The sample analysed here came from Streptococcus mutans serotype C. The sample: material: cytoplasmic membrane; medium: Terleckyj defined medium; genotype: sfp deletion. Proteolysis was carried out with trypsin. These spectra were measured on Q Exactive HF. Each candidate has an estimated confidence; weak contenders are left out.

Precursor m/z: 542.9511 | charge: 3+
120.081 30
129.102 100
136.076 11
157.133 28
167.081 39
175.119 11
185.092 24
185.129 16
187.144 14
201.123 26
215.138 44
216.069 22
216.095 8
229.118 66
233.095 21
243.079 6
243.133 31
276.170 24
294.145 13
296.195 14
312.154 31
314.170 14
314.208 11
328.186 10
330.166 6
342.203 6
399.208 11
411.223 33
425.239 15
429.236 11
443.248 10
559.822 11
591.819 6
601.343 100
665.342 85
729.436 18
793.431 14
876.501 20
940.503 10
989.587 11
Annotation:
  175.119 y1
  665.342 y5
  793.431 y6
  940.503 y7
  591.819 y9++
  601.343 y5-CH4SO
  729.436 y6-CH4SO
  876.501 y7-CH4SO
  989.587 y8-CH4SO
  559.822 y9-CH4SO++
  243.079 b2-H2O
  233.095 a2
  120.081 Imm-F
Candidate sequences:
  EMAIELFKPFVM[Oxidation]R, fairly high, 90%
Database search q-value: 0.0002
Source protein: DNA-directed RNA polymerase subunit beta' (rpoC, Q8DS47)
Protein positions: 361-373
Stretches of unproven order: E1-I4, E5-L6, P9-M12